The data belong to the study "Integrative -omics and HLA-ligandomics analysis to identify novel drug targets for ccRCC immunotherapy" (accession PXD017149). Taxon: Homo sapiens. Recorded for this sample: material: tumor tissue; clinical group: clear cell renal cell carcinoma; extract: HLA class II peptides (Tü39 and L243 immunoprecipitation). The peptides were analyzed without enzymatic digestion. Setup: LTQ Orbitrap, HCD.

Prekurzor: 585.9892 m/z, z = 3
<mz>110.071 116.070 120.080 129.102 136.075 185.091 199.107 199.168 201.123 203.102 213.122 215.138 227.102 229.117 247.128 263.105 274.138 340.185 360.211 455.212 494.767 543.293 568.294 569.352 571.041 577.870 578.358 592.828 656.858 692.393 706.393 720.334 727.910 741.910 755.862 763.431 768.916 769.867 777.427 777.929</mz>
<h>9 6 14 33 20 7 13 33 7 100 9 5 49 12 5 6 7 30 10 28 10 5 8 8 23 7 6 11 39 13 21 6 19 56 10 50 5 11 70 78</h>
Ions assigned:
y_2 +PS 203.102
y_3 +A 274.138
b_8++ 494.767
b_9++ +P 543.293
b_10++ +V 592.828
b_11++ +Q 656.858
b_12++ +V 706.393
b_13++ +A 741.910
b_14++ +A 777.427
y_2-H2O 185.091
b_14-NH3++ 768.916
imm. Y 136.075
b_14++ M+1 777.929
Interpretation: NRGIYLRDPVQVAAPS
Estimated confidence: good
Not ruled out: n/a
Modified residues: none | Chemical formula: C77H126N24O23 | Calculated monoisotopic mass: 1754.9428 Da | Share of listed intensity explained: 50% | Bond coverage: 7 of 15 | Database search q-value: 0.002 | Protein's organism: Homo sapiens | Measured neutral mass: 1754.946 Da | Order not fixed by the main ion series: N1-D8, P15-S16